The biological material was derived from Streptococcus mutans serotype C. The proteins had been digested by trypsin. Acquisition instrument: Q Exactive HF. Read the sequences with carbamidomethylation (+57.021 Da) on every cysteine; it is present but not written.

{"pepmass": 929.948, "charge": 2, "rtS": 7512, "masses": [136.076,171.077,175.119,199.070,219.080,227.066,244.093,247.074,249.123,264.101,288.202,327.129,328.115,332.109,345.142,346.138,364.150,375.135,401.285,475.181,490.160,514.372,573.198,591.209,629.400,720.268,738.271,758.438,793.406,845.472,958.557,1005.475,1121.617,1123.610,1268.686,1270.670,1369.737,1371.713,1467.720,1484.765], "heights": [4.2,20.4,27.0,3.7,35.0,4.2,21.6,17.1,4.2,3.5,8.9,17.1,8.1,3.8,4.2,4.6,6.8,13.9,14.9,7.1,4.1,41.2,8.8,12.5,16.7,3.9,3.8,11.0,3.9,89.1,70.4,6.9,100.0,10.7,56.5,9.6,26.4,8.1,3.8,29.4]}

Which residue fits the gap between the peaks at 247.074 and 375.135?
It works out to 128.061, which fits glutamine (Q) (residue mass 128.059).

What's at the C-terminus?
Arginine [R].

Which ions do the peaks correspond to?
  175.119 y1 +R
  288.202 y2 +L
  401.285 y3 +L
  514.372 y4 +I
  629.400 y5 +D
  758.438 y6 +E
  845.472 y7 +S
  958.557 y8 +I
  1121.617 y9 +Y
  1268.686 y10 +F
  1369.737 y11 +T
  1484.765 y12 +D
  247.074 b2 +DM
  375.135 b3 +Q
  490.160 b4 +D
  591.209 b5 +T
  738.271 b6 +F
  1467.720 y12-NH3
  573.198 b5-H2O
  720.268 b6-H2O
  219.080 a2
  244.093 internal QD
  249.123 internal TF
  327.129 internal QDT-H2O
  332.109 internal SED
  345.142 internal QDT
  346.138 internal DTF-H2O
  364.150 internal DTF
  136.076 Imm-Y

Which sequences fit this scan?
DMQDTFYISEDILLR
Posterior probability: 99%
Alternative assignments: none in contention

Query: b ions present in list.
b2, b3, b4, b5 and b6.

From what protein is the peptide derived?
Phenylalanine--tRNA ligase alpha subunit (pheS, Q8CWX1), residues 158 to 172.